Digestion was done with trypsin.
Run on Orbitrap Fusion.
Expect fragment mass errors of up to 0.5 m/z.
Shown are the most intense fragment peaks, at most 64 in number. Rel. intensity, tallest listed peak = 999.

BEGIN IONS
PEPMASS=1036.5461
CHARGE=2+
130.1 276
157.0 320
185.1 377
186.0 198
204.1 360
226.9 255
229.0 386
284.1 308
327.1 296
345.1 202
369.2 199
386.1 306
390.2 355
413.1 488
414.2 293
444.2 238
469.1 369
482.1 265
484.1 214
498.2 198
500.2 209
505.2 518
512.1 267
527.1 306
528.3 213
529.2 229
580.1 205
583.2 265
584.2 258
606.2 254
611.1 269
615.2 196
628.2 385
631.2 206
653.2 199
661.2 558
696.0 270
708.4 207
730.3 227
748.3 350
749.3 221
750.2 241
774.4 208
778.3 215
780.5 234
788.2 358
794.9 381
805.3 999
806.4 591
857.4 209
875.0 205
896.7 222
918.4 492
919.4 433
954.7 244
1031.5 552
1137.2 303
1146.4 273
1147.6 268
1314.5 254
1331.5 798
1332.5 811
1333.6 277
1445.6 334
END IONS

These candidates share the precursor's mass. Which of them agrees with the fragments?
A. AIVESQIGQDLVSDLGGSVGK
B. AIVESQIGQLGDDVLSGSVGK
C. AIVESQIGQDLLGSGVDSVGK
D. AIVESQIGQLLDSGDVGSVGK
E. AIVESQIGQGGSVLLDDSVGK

The answer is C, AIVESQIGQDLLGSGVDSVGK. How many b and y ions match? 11 for A, 9 for B, 15 for C, 11 for D and 10 for E.

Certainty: very strong
Annotation: 204.1 -> y2; 390.2 -> y4; 505.2 -> y5; 661.2 -> y7; 748.3 -> y8; 805.3 -> y9; 918.4 -> y10; 1031.5 -> y11; 1146.4 -> y12; 1331.5 -> y14; 185.1 -> b2; 284.1 -> b3; 413.1 -> b4; 500.2 -> b5; 628.2 -> b6; 130.1 -> y1-NH3; 730.3 -> y8-H2O; 1314.5 -> y14-NH3; 482.1 -> b5-H2O; 611.1 -> b6-NH3; 157.0 -> a2; 749.3 -> y8 13C; 806.4 -> y9 13C; 1332.5 -> y14 13C